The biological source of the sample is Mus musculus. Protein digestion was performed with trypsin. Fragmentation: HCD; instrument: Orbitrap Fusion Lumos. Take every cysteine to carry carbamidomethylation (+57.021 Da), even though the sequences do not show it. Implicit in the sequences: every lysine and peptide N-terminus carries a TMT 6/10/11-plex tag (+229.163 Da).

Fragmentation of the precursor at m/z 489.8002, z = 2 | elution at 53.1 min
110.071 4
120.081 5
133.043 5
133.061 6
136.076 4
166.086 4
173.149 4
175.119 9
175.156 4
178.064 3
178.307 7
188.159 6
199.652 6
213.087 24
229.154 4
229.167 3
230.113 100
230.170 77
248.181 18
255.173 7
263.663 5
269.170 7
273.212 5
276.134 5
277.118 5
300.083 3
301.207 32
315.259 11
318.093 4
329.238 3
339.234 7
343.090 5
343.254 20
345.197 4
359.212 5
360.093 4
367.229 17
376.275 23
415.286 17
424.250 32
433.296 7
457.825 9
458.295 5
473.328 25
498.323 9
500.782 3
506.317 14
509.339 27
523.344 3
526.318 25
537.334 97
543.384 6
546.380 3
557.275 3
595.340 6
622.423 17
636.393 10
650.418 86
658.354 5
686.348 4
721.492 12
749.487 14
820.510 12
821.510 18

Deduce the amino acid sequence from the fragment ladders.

A precursor at m/z 489.8002 with charge 2+ means a neutral mass of 977.586 Da.

From a start of one proton (1.007), the b ions read from the N-terminal end:
b1 367.229: +366.222 = H with the terminal +229.16
b2 424.250: +57.021 = G
b3 537.334: +113.084 = L/I
b4 650.418: +113.084 = L/I
b5 749.487: +99.069 = V
End of the b ladder to MH+ - H2O: 211.10 = possibly N + P

Result: HGLLV<gap 211.10>, incomplete where a mass is shown. Any L could be I.

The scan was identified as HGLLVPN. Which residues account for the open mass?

The gap of 211.10 is PN, calculated 211.096.
Its calculated mass is 977.586 Da, and the precursor gives 977.586.

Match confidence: secure
Labelled peaks:
imm(H)	110.071
y1	133.061
y2-17	213.087
y2	230.113
cleaved tag	230.170
a1	339.234
b1	367.229
b2	424.250
a3	509.339
b3	537.334
y6-17	595.340
a4	622.423
b4	650.418
a5	721.492
b5	749.487